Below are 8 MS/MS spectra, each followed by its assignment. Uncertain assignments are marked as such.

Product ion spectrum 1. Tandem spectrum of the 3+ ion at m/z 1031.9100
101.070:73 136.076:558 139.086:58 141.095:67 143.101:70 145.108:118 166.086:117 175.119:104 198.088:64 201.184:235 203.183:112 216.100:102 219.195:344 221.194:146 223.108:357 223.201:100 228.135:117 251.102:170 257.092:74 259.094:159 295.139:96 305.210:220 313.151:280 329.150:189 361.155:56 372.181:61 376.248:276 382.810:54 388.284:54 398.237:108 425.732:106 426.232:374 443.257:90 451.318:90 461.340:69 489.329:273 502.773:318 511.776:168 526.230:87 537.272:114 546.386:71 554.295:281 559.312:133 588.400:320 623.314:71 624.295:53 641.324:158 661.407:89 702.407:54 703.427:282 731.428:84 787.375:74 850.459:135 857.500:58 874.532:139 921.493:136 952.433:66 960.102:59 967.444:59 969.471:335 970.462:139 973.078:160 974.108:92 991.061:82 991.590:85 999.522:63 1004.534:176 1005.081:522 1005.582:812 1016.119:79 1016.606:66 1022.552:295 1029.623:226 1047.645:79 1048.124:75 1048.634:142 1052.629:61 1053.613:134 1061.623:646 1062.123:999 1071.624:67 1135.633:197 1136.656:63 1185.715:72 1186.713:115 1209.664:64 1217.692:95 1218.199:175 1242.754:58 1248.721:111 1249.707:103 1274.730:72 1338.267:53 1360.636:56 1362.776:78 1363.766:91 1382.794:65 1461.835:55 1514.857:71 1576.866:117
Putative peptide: [iTRAQ8plex]-ALVDM[Oxidation]ATLLNVDK[iTRAQ8plex]IPTNLQSYF with an M+3 precursor (almost certain, 98%)
Fragment ions: 1062.123 b_14 2+ 13C, 1005.582 b_13 2+ 13C, 1061.623 b_14 2+, 136.076 immonium Y, 1005.081 b_13 2+, 426.232 int(IPTN), 969.471 y_8, 588.400 b_3, 1022.552 b_7, 703.427 b_4, 554.295 int(PTNLQ), 313.151 int(PTN), 376.248 b_1, 489.329 b_2, 305.210 whole tag, 1135.633 b_8, 329.150 y_2, 1004.534 b_7-H2O, 1218.199 b_17 2+ 13C, 641.324 int(PTNLQS), 921.493 b_6, 850.459 b_5, 1576.866 b_12, 166.086 y_1, 1248.721 b_9, 295.139 int(PTN-H2O), 1217.692 b_17 2+, 526.230 y_4-H2O, 1362.776 b_10, 101.070 immonium Q, 1514.857 y_10, 461.340 a_2, 952.433 y_8-NH3, 1052.629 b_14-H2O 2+, 857.500 b_6-CH4SO, 1461.835 b_11, 1338.267 b_19 2+

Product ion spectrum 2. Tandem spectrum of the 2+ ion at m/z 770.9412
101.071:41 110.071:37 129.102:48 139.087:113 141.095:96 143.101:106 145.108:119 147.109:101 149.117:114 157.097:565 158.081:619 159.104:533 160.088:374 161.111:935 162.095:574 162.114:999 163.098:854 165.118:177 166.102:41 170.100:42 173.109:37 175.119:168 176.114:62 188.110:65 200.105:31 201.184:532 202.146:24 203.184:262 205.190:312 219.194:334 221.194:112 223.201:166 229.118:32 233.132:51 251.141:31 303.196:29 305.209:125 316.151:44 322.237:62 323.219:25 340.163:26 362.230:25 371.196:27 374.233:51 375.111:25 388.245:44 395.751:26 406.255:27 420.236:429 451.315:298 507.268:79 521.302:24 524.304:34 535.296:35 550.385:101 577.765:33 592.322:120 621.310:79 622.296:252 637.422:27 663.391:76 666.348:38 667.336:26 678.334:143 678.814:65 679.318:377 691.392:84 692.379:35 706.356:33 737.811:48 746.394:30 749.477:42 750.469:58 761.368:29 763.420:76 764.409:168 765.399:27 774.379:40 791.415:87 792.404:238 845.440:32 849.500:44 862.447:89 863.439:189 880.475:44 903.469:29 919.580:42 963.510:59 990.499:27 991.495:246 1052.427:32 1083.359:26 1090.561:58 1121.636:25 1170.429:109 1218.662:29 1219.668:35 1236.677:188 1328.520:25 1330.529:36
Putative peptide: [iTRAQ8plex]-DSN[Deamidated]GIAQVK[iTRAQ8plex] (almost certain, 99%)
Fragment ions: 420.236 b_1, 679.318 b_4, 451.315 y_1, 622.296 b_3, 991.495 b_7, 792.404 b_5, 863.439 b_6, 764.409 a_5, 305.209 whole tag, 550.385 y_2, 507.268 b_2, 1090.561 b_8, 919.580 y_6, 749.477 y_4, 101.071 immonium Q, 774.379 b_5-H2O, 1121.636 y_8

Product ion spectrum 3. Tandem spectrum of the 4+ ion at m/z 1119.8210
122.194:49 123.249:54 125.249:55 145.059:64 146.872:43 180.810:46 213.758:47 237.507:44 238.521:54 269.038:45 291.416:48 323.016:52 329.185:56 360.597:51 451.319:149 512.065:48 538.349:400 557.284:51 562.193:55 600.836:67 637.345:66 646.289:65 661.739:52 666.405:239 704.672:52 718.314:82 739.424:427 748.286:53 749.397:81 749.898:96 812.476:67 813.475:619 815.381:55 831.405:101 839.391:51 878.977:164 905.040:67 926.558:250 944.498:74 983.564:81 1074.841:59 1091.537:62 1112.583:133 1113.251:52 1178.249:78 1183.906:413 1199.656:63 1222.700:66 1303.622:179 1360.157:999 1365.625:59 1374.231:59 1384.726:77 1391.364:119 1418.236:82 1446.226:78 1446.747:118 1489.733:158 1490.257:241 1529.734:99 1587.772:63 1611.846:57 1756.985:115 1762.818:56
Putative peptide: [iTRAQ8plex]-SLYAPFESGQLSGSSDVYFHEIPGGQYTNLLFQSK[iTRAQ8plex] with an M+1 precursor (highly likely, 90%)
Fragment ions: 1360.157 b_22 2+, 813.475 y_4, 739.424 b_4, 538.349 y_2, 926.558 y_5, 666.405 y_3, 1303.622 b_21 2+, 878.977 y_13 2+, 1489.733 y_24 2+, 451.319 y_1, 1112.583 b_7, 1529.734 b_26 2+, 983.564 b_6, 1446.226 y_23 2+, 1384.726 b_10, 145.059 int(SG)

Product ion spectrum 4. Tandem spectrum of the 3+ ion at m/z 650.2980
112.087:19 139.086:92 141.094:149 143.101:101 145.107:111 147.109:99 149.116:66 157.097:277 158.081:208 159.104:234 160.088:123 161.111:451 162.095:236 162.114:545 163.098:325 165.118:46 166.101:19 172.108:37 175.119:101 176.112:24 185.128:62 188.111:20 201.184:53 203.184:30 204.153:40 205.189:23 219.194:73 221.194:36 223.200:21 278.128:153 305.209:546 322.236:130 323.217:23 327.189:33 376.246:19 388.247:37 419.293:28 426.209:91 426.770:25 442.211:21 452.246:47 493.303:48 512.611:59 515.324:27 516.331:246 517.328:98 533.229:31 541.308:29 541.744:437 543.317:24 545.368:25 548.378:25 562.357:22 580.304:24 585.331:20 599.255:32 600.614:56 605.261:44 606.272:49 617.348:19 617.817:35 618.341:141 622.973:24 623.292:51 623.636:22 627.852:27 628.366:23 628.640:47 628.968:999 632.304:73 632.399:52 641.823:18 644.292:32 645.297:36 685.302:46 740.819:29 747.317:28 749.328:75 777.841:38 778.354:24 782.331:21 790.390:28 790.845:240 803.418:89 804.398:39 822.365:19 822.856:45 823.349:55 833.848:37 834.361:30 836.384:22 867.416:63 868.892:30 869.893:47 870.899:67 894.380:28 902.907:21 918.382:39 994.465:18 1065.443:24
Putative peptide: [iTRAQ8plex]-M[Oxidation]QATDFGNSRNECR (about even, 50%)
Fragment ions: 628.968 precursor-CH4SO 3+, 541.744 y_9 2+, 278.128 y_2, 175.119 y_1, 803.418 b_5-CH4SO, 749.328 y_13 2+, 867.416 b_5, 452.246 b_1, 685.302 y_12 2+, 918.382 y_8-NH3, 644.292 precursor-H2O 3+, 599.255 y_10 2+, 533.229 y_9-NH3 2+, 740.819 y_13-NH3 2+, 747.317 y_6-NH3, 580.304 b_2, 1065.443 y_9-NH3, 836.384 b_12 2+, 112.087 immonium R-NH3

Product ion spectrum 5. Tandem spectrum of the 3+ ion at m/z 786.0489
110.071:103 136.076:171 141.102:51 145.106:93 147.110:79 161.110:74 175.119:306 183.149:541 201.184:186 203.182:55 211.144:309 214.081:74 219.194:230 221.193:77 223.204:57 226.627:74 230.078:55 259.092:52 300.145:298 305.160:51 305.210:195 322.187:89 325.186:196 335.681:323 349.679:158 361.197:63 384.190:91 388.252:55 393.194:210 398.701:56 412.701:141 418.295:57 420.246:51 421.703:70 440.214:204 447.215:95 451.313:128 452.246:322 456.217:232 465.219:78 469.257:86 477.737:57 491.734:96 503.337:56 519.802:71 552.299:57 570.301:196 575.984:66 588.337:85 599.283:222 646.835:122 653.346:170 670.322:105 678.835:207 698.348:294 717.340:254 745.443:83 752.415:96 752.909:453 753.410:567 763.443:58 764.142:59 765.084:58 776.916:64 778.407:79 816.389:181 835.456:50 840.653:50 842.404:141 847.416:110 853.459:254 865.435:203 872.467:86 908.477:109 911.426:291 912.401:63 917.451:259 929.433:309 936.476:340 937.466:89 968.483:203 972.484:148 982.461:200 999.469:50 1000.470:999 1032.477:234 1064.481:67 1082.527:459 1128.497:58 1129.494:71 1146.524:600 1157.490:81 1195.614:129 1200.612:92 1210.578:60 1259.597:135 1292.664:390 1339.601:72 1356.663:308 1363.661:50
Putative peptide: [iTRAQ8plex]-MM[Dioxidation]VSGSAPLNDTVM[Oxidation]TFFR (about even, 60%) or [iTRAQ8plex]-M[Dioxidation]MVSGSAPLNDTVM[Oxidation]TFFR (less likely, 30%)
Too few site-determining ions to place the modification firmly.
Fragment ions (first sequence): 1000.470 b_7, 1146.524 y_9, 1082.527 y_9-CH4SO, 1292.664 y_11-CH4SO, 929.433 b_6, 1356.663 y_11, 175.119 y_1, 698.348 b_3, 911.426 b_6-H2O, 917.451 y_7, 717.340 y_5, 853.459 y_7-CH4SO, 1032.477 y_8, 599.283 b_2, 678.835 y_11 2+, 440.214 int(PLND), 968.483 y_8-CH4SO, 982.461 b_7-H2O, 325.186 int(PLN), 570.301 y_4, 305.210 whole tag, 972.484 a_7, 842.404 b_5, 1259.597 y_10, 1195.614 y_10-CH4SO, 646.835 y_11-CH4SO 2+, 670.322 y_11-NH3 2+, 322.187 y_2, 469.257 y_3, 1129.494 y_9-NH3, 1128.497 y_9-H2O, 552.299 y_4-H2O, 305.160 y_2-NH3

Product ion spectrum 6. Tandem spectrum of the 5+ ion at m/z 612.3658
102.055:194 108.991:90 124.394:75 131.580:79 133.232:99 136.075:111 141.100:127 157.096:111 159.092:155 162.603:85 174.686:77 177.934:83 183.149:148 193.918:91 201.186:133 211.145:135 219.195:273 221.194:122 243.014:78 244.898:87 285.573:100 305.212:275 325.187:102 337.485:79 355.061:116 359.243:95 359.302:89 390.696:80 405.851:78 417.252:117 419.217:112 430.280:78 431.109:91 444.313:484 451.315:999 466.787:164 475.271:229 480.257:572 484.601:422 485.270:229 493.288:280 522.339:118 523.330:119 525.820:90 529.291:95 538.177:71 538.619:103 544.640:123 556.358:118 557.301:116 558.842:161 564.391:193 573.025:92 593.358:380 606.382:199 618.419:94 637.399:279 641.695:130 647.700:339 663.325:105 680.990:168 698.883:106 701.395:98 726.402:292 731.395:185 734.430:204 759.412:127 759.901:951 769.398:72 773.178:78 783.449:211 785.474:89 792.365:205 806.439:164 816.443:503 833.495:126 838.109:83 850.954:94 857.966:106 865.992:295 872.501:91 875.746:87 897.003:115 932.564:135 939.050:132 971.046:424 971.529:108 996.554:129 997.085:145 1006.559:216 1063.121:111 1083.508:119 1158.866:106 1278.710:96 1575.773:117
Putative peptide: [iTRAQ8plex]-STIQVVLAPIVIGM[Oxidation]TTNK[iTRAQ8plex]FFPR with an M+1 precursor (highly likely, 95%)
Fragment ions: 759.901 y_10 2+, 816.443 y_11 2+, 971.046 y_14 2+, 647.700 y_14 3+, 865.992 y_12 2+, 493.288 b_2, 305.212 whole tag, 475.271 b_2-H2O, 1006.559 y_15 2+, 734.430 b_4, 606.382 b_3, 731.395 y_9 2+, 932.564 b_6, 939.050 y_14-CH4SO 2+, 833.495 b_5, 544.640 y_11 3+, 1063.121 y_16 2+

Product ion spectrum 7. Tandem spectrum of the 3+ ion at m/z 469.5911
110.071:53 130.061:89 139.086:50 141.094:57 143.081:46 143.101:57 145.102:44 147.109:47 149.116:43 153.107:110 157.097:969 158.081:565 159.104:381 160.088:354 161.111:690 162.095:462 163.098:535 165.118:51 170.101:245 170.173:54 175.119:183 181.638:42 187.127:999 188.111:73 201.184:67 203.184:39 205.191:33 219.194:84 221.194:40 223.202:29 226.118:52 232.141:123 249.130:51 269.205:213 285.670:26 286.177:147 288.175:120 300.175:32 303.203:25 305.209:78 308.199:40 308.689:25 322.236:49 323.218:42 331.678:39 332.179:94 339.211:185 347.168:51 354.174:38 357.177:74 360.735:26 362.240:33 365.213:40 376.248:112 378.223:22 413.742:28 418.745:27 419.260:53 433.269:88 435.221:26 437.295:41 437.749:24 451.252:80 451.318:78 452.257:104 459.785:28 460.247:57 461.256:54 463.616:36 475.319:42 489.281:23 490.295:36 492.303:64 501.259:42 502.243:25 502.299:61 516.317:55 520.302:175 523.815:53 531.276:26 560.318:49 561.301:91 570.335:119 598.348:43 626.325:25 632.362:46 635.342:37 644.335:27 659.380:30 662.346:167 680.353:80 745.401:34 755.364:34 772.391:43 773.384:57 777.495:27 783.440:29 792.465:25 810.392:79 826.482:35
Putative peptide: [iTRAQ8plex]-AGSPQTTLDGR (highly likely, 90%)
Fragment ions: 175.119 y_1, 520.302 b_3, 662.346 y_6, 232.141 y_2, 376.248 b_1, 561.301 y_5, 433.269 b_2, 492.303 a_3, 502.299 b_3-H2O, 773.384 y_7-NH3, 460.247 y_4, 347.168 y_3, 772.391 y_7-H2O, 331.678 y_6 2+, 745.401 b_5, 644.335 y_6-H2O, 435.221 y_8-H2O 2+

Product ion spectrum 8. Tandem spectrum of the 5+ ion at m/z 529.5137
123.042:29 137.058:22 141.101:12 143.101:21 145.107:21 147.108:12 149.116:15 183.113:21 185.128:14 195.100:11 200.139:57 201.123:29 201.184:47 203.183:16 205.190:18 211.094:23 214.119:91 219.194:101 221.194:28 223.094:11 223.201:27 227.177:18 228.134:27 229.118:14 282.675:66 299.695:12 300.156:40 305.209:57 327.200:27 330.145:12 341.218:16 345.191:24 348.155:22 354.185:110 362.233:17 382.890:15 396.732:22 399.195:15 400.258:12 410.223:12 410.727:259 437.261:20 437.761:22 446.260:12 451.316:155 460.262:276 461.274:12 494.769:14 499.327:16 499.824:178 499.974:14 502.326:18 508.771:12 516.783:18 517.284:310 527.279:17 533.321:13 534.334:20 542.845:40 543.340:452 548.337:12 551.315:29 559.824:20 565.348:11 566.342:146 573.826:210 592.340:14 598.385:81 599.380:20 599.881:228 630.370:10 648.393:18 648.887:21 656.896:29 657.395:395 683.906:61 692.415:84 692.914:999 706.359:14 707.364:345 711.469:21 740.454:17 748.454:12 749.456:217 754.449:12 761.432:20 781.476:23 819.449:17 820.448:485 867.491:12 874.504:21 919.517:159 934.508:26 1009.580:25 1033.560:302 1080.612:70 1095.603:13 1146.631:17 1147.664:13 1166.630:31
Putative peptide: [iTRAQ8plex]-GT[Dehydrated]FDLVNILADLSK[iTRAQ8plex]DK[iTRAQ8plex] (more likely than not, 75%) or [iTRAQ8plex]-GTFD[Dehydrated]LVNILADLSK[iTRAQ8plex]DK[iTRAQ8plex] (less likely, 10%)
Too few site-determining ions to place the modification firmly.
Fragment ions (first sequence): 692.914 y_7 2+, 820.448 b_5, 543.340 y_4 2+, 657.395 y_6 2+, 707.364 b_4, 1033.560 b_7, 599.881 y_5 2+, 749.456 y_8 2+, 499.824 y_3 2+, 919.517 b_6, 451.316 y_1, 566.342 y_2, 214.119 int(VN), 683.906 y_7-H2O 2+, 305.209 whole tag, 200.139 int(NI-CO), 300.156 int(LAD), 201.123 int(LS), 228.134 int(NI), 327.200 int(LVN), 183.113 int(LS-H2O), 648.887 y_6-NH3 2+, 534.334 y_4-H2O 2+, 648.393 y_6-H2O 2+, 740.454 y_8-H2O 2+, 362.233 b_1, 341.218 int(NIL), 229.118 int(DL), 592.340 b_3, 185.128 int(LA), 499.974 y_8 3+, 400.258 y_5 3+, 548.337 y_2-H2O

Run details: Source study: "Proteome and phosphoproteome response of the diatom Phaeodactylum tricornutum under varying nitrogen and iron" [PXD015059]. The biological material was derived from Phaeodactylum tricornutum. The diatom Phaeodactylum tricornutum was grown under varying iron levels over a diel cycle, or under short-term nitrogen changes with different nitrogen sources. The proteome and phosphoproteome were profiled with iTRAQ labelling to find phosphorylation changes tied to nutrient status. The enzyme used for digestion was trypsin. Recorded on LTQ Orbitrap Velos.